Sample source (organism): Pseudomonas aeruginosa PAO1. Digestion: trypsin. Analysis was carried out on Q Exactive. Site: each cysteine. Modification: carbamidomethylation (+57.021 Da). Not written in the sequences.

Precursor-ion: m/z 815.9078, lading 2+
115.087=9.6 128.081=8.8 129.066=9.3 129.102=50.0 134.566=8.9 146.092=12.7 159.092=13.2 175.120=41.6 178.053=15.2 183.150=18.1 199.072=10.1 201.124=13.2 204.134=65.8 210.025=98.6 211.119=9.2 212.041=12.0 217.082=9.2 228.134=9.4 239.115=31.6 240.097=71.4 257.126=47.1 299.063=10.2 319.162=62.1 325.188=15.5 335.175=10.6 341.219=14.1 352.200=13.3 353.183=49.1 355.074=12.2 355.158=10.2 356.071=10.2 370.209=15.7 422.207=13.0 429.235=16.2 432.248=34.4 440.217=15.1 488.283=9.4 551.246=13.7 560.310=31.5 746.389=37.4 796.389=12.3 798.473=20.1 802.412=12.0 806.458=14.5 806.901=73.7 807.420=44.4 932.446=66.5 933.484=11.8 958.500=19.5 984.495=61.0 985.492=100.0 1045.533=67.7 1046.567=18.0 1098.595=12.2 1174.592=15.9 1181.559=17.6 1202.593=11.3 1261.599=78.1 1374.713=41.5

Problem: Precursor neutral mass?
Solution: Take the m/z, subtract 1.00728, multiply what remains by 2, and you get 1629.801 Da.

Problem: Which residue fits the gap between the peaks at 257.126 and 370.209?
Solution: Observed 113.083, residue mass 113.084, matched to leucine or isoleucine (L/I).

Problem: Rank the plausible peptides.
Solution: QQLSELDAWQIDGK (firm, 99%)

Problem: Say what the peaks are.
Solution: {"1261.599": "y11", "806.901": "p-H2O++", "240.097": "b2-NH3", "1045.533": "y9", "932.446": "y8", "204.134": "y2", "319.162": "y3", "129.102": "y1-H2O", "353.183": "b3-NH3", "257.126": "b2", "1374.713": "y12", "746.389": "y6", "432.248": "y4", "239.115": "b2-H2O", "560.310": "y5", "1181.559": "b10-H2O", "1174.592": "y10", "370.209": "b3", "440.217": "b4-NH3", "352.200": "b3-H2O", "159.092": "immonium W", "201.124": "int(LS)", "796.389": "b7-H2O", "199.072": "int(SE-H2O)", "217.082": "int(SE)"}